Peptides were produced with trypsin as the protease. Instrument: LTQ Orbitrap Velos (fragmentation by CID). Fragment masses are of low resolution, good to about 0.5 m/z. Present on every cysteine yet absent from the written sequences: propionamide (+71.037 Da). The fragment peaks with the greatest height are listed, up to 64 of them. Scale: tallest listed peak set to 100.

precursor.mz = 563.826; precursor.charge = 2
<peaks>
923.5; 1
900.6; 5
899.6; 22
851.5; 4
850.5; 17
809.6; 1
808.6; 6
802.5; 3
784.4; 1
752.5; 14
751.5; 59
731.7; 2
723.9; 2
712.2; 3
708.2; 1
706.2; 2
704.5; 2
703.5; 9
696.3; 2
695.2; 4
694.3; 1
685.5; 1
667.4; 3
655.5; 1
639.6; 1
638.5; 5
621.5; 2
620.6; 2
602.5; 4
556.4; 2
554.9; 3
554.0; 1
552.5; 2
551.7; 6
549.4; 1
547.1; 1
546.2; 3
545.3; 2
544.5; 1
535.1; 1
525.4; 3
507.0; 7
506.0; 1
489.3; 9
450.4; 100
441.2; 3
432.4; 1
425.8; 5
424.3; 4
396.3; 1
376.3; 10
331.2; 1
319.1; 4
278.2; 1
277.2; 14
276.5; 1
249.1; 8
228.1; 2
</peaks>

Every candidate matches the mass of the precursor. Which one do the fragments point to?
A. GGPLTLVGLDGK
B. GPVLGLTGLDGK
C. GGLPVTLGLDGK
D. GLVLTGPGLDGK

The answer is C, GGLPVTLGLDGK. Matched ions (b and y): 11 for A, 10 for B, 17 for C and 8 for D.

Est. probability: 99%
Interpreted peaks: b3+ at 228.1 | y3+ at 319.1 | b5+ at 424.3 | y9++ at 450.4 | y5+ at 489.3 | y10++ at 507.0 | b6+ at 525.4 | precursor-H2O++ at 554.9 | y6+ at 602.5 | b7-H2O+ at 620.6 | b7+ at 638.5 | b7+ isotope at 639.6 | y7+ at 703.5 | y7+ isotope at 704.5 | y8+ at 802.5 | b9+ at 808.6 | b9+ isotope at 809.6 | y9+ at 899.6 | y9+ isotope at 900.6